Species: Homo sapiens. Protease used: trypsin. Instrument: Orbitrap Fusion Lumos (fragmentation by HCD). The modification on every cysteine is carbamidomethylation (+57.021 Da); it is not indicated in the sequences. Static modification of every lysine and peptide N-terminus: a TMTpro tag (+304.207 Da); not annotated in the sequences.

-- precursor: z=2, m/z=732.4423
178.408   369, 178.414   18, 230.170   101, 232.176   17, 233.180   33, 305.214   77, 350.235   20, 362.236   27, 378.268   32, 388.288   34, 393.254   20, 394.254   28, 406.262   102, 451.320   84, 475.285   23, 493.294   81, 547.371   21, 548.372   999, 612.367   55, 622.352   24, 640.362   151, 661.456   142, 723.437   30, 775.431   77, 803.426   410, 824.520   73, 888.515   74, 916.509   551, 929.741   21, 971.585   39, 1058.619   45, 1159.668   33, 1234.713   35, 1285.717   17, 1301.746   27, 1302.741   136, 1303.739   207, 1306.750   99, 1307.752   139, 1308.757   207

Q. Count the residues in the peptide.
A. It contains 7 residues.

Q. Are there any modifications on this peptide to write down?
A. No, none to report.

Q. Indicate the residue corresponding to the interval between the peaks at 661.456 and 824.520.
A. The spacing of 163.064 matches tyrosine (Y), whose residue mass is 163.063.

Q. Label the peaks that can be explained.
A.
451.320 → y1 +K
548.372 → y2 +P
661.456 → y3 +L
824.520 → y4 +Y
971.585 → y5 +F
1058.619 → y6 +S
406.262 → b1 +T
493.294 → b2 +S
640.362 → b3 +F
803.426 → b4 +Y
916.509 → b5 +L
475.285 → b2-H2O
622.352 → b3-H2O
378.268 → a1
612.367 → a3
775.431 → a4
888.515 → a5
723.437 → p-H2O^2+
305.214 → cleaved tag

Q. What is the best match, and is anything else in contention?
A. TSFYLPK
Reliability: 0.99

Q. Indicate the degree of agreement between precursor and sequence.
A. The computed m/z is 732.4413; the error is therefore +1.3 ppm.

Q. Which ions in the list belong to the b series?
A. b1, b2, b3, b4 and b5.